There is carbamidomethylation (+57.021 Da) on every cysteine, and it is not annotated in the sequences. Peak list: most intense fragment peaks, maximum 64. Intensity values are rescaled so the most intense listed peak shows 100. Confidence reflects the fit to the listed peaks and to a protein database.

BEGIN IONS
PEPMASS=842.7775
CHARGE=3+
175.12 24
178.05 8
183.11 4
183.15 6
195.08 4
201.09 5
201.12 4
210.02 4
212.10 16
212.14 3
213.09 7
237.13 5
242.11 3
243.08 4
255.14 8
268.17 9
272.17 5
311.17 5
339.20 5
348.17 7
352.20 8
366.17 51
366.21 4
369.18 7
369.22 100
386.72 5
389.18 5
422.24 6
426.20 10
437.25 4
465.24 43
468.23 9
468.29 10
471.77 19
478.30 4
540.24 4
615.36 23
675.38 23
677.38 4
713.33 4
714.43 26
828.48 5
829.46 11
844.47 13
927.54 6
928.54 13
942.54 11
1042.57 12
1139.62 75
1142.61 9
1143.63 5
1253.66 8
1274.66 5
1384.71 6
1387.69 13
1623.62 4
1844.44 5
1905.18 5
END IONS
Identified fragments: 175.12 y1; 201.09 int AE; 201.12 a2; 212.10 int NP; 237.13 int HV; 255.14 y2-NH3; 268.17 int PAV; 272.17 y2; 311.17 int PNV; 339.20 int PAVA; 348.17 b3-H2O; 352.20 y3-NH3; 366.17 b3; 369.22 y3; 386.72 b7^2; 422.24 b8^2; 426.20 int PNVN[+0.9840]; 437.25 a4; 465.24 b4; 468.29 y4; 471.77 b9^2; 478.30 int PIPAV; 615.36 y5; 675.38 b6; 714.43 y6; 829.46 y7; 942.54 b9; 1042.57 y9; 1139.62 y10; 1142.61 b11; 1253.66 y11; 1384.71 y12; 1387.69 b13
Putative IDs:
1. DLHVPIPAVAEMNPNVN[+0.9840]VFVPPR [weak]
2. DLHVPIPAVAEMNPN[+0.9840]VNVFVPPR [weak]
The fragments leave the site open.
Protein match: Immunoglobulin heavy constant mu (Ighm, P01872) | Observed mass: 2525.311 Da

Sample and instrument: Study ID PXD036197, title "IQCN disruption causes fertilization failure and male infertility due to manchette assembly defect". The material is from Mus musculus. Sample conditions: strain: C57BL/6J; material: testis; time: 8 weeks of age; extract: calmodulin immunoprecipitation eluate. The protease used was trypsin. Data acquired on Q Exactive HF. Processing: isotope clusters collapsed and converted to charge 1; other peaks left as measured.